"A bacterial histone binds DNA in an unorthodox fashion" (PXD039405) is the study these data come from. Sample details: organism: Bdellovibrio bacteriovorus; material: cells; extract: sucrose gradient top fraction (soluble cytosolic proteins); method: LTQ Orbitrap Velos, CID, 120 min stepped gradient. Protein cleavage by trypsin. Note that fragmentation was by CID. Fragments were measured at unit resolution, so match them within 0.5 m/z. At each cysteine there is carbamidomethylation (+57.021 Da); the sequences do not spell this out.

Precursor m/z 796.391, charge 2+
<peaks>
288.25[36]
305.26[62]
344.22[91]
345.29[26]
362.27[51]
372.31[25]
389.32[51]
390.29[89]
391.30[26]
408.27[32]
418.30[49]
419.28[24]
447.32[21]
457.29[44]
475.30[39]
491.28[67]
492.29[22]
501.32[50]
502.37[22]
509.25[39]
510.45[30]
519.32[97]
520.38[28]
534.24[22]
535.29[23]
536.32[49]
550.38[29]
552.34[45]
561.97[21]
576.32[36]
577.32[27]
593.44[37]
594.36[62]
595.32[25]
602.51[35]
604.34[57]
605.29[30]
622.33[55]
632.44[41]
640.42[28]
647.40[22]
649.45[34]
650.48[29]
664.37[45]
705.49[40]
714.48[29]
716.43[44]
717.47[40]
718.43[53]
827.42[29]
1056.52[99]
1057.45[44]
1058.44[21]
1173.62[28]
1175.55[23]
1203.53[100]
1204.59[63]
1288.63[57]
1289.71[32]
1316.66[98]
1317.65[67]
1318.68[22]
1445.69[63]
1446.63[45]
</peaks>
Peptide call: FRDGSYTTQFIEK (99%)
PTMs: none; Molecular formula: C72H106N18O23; Calculated mass: 1590.7678 Da; Explained intensity: 35%; Backbone bonds with an ion: 8 of 12; Measured neutral mass: 1590.767 Da; Order not shown by the fragments: F1-R2, G4-T7
Fragment assignments:
* 1203.53 = b10+
* 1056.52 = b9+
* 1316.66 = b11+
* 1317.65 = b11+ isotope
* 1204.59 = b10+ isotope
* 1445.69 = b12+
* 1288.63 = y11+
* 389.32 = y3+
* 536.32 = y4+
* 664.37 = y5+
* 1446.63 = b12+ isotope
* 1057.45 = b9+ isotope
* 1289.71 = y11+ isotope
* 827.42 = b7+
* 1173.62 = y10+
* 372.31 = y3-NH3+
* 535.29 = a5+
* 1175.55 = a10+
* 647.40 = y5-NH3+